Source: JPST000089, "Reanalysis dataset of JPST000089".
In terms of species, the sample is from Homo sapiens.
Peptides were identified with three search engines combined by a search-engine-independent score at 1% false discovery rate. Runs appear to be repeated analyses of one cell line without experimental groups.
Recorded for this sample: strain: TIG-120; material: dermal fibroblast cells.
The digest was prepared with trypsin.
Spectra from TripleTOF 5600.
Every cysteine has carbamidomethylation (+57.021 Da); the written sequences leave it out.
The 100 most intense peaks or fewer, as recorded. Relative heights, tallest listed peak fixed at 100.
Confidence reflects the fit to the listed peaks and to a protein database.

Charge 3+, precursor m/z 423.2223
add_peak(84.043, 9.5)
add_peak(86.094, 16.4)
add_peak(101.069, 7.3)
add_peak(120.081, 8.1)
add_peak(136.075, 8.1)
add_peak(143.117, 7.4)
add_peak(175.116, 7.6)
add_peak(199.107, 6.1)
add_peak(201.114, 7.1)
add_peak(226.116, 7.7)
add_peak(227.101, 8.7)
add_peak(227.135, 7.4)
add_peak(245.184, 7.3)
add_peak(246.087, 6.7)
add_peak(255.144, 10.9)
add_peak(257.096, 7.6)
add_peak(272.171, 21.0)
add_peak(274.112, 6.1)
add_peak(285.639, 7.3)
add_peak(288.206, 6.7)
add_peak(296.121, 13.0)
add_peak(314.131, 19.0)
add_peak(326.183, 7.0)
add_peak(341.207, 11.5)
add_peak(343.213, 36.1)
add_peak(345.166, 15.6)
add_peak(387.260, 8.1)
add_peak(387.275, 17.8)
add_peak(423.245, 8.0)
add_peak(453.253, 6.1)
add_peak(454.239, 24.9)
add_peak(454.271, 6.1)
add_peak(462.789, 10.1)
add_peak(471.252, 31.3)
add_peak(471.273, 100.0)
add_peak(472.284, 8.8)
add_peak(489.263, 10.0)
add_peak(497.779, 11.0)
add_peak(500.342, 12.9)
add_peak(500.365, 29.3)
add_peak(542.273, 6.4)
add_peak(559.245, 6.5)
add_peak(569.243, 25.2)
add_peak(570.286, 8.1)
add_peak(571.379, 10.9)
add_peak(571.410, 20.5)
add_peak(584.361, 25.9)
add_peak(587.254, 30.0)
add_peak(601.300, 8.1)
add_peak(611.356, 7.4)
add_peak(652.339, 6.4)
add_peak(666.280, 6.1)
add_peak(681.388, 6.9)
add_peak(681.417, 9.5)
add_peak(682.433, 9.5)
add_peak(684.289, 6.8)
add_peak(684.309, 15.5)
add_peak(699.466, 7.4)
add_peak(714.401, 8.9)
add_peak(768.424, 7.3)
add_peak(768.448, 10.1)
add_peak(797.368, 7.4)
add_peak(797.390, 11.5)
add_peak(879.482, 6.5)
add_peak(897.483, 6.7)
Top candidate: WSPESPLQAPR
Reliability: confident, 99%
Modifications: none; Calculated mass: 1266.6357 Da; Matched intensity: 58%; Bonds covered: 9 of 10; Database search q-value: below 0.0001; Organism: Homo sapiens; Measured neutral mass: 1266.645 Da
Ion assignments: 175.12 [y1]; 272.17 [y2]; 343.21 [y3]; 471.27 [y4]; 584.36 [y5]; 681.42 [y6]; 341.21 [y6++]; 768.42 [y7]; 897.48 [y8]; 497.78 [y9++]; 274.11 [b2]; 587.25 [b5]; 684.29 [b6]; 797.39 [b7]; 255.14 [y2-NH3]; 326.18 [y3-NH3]; 453.25 [y4-H2O]; 454.24 [y4-NH3]; 879.48 [y8-H2O]; 489.26 [y9-NH3++]; 569.24 [b5-H2O]; 666.28 [b6-H2O]; 199.11 [int. PE-CO]; 227.10 [int. PE]; 296.12 [int. SPE-H2O]; 314.13 [int. SPE]; 652.34 [int. PESPLQ]; 84.04 [imm(E-H2O)]; 86.09 [imm(L/I)]; 101.07 [imm(Q)]; 472.28 [y4 M+1]